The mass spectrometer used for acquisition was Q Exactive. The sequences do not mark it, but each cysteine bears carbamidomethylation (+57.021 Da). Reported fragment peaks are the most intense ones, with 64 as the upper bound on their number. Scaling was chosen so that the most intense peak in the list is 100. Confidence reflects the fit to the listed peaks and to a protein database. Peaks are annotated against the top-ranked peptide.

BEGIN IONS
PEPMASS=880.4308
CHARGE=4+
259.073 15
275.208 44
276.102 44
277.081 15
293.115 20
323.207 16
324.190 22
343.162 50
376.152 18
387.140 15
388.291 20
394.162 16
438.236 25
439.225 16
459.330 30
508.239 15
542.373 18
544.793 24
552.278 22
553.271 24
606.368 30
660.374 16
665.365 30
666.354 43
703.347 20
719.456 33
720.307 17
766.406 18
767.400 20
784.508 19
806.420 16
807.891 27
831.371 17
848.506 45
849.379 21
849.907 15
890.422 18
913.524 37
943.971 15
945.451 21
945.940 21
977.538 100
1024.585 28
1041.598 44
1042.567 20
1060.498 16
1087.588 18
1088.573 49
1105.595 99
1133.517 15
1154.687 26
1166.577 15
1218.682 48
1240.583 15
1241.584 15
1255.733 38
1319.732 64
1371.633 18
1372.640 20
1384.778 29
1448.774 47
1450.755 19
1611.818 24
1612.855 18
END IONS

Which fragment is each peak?
275.208 → y2
388.291 → y3
459.330 → y4
606.368 → y5
719.456 → y6
848.506 → y7
977.538 → y8
1105.595 → y9
1218.682 → y10
1319.732 → y11
660.374 → y11^2
1448.774 → y12
1611.818 → y13
806.420 → y13^2
943.971 → y15^2
1060.498 → b9
890.422 → b15^2
542.373 → y5-CH4SO
784.508 → y7-CH4SO
1041.598 → y9-CH4SO
1087.588 → y9-H2O
1088.573 → y9-NH3
544.793 → y9-NH3^2
1154.687 → y10-CH4SO
1255.733 → y11-CH4SO
1384.778 → y12-CH4SO
323.207 → b3-H2O
324.190 → b3-NH3
438.236 → b4-H2O
439.225 → b4-NH3
552.278 → b5-H2O
553.271 → b5-NH3
665.365 → b6-H2O
666.354 → b6-NH3
766.406 → b7-H2O
767.400 → b7-NH3
1372.640 → b12-H2O
807.891 → b14-H2O^2
945.451 → b16-H2O^2
945.940 → b16-NH3^2
259.073 → int M[Oxidation]E-H2O
276.102 → int M[Oxidation]Q
277.081 → int M[Oxidation]E
293.115 → int YE
343.162 → int LDN
376.152 → int YET-H2O
394.162 → int YET

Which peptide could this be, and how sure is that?
QVLDNLTM[Oxidation]EKSDLEM[Oxidation]QYETLQEELM[Oxidation]ALKK
Certainty: 0.99